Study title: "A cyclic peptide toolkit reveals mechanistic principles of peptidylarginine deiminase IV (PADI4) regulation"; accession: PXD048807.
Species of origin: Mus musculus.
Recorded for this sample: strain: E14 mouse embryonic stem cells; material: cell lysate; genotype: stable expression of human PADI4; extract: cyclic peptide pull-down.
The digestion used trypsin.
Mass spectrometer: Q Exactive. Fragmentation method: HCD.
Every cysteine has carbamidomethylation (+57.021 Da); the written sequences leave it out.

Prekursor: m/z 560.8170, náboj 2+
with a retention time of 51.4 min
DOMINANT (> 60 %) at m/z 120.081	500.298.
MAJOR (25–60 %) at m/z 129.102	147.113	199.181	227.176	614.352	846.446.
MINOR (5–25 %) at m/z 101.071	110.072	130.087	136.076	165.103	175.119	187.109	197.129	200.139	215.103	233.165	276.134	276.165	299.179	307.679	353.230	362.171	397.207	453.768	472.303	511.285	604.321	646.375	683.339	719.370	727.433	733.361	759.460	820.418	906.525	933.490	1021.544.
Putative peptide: VDFLKEIEK
Probability: 0.99
Monoisotopic mass: 1119.6176 Da
Mass error: +1.7 ppm
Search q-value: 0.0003
Species: Mus musculus
Matched peaks:
y1 147.113
y5 646.375
y6 759.460
y7 906.525
y7++ 453.768
y8++ 511.285
b2 215.103
b3 362.171
y1-H2O 129.102
y1-NH3 130.087
a2 187.109
Imm-F 120.081